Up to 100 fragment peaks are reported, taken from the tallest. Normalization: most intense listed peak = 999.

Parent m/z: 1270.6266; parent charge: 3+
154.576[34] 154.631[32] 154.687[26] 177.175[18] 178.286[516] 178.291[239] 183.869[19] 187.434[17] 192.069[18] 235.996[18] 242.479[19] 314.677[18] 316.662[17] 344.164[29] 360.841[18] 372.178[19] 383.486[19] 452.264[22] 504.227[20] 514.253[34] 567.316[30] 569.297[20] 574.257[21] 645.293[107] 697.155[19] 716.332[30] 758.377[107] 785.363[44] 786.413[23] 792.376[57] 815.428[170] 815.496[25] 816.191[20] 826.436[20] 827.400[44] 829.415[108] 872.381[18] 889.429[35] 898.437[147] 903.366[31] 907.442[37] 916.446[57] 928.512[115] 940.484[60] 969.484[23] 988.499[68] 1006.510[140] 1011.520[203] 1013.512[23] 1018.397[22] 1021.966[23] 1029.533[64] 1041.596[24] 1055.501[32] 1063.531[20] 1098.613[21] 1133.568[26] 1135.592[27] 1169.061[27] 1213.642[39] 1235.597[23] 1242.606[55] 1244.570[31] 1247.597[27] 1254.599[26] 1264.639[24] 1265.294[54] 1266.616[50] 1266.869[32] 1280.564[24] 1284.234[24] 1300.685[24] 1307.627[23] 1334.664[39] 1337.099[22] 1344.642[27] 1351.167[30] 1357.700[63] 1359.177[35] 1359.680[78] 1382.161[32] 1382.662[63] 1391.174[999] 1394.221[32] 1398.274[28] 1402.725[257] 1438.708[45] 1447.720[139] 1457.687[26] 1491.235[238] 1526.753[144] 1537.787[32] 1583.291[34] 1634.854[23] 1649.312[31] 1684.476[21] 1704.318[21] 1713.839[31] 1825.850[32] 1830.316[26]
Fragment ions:
452.264	y4
785.363	y7 +GM[Oxidation]E
969.484	y9 +AL
1438.708	y14
1537.787	y15 +V
1133.568	y21 2+
1242.606	y22 2+ +W[Dioxidation]
1391.174	y25 2+ +PAE
1447.720	y26 2+ +L
1491.235	y27 2+ +S
1526.753	y28 2+ +A
1583.291	y29 2+ +L
514.253	b5
645.293	b6 +M
758.377	b7 +L
829.415	b8 +A
916.446	b9 +S
1029.533	b10 +L
1359.177	y25-CH4SO 2+
1382.161	y25-H2O 2+
1382.662	y25-NH3 2+
1704.318	y31-H2O 2+
1011.520	b10-H2O
372.178	int(IEE)
1359.680	y25-CH4SO 2+ iso1
Proposed peptide: AAIEEMLASLPAEW[Dioxidation]C[Carbamidomethyl]NIDILVNNAGLALGM[Oxidation]EPAHK (uncertain)

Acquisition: The sample was sourced from Escherichia coli. Conditions of this sample: fraction: peptide SEC fraction 5. The peptides come from proteins digested with trypsin. Acquired on Orbitrap Fusion Lumos with HCD.